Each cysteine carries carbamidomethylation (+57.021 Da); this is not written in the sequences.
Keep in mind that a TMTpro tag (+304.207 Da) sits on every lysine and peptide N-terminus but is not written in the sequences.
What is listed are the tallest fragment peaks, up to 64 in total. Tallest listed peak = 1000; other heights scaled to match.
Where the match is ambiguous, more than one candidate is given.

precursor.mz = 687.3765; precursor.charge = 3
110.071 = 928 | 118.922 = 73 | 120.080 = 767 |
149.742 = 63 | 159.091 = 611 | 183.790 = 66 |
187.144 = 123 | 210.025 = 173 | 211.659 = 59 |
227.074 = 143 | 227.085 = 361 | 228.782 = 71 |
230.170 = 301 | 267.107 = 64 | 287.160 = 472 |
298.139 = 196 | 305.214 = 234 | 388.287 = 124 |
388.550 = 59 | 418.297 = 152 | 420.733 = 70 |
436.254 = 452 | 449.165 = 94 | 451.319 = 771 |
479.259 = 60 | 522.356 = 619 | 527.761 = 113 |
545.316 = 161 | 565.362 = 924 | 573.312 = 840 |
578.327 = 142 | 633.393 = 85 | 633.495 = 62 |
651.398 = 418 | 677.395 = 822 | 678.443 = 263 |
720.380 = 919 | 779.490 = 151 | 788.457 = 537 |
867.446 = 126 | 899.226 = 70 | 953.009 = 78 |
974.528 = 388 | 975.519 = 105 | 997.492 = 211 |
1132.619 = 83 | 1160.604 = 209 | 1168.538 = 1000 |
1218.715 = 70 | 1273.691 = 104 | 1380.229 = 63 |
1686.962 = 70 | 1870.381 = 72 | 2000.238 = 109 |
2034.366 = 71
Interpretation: MHFFEGDITINK (near certain, 99%)
Mods: only the fixed ones
Molecular formula: C82[13C]14H148N18[15N]4O25S
Calculated mass: 2059.1058 Da
Error: +0.9 ppm
Explained intensity: 53%
Bonds covered: 9 of 11
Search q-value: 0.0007
Order taken from the database: E5-D7
Labelled peaks:
110.071: imm H
120.080: imm F
287.160: b2(2+)
305.214: tag ion
436.254: b1
449.165: int(FEGD)
451.319: y1
545.316: a2
565.362: y2
573.312: b2
678.443: y3
720.380: b3
779.490: y4
867.446: b4
1168.538: b7

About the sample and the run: Proteolysis: trypsin. The instrument was Orbitrap Exploris 480. The software merged each recognised isotope cluster into one peak at charge 1.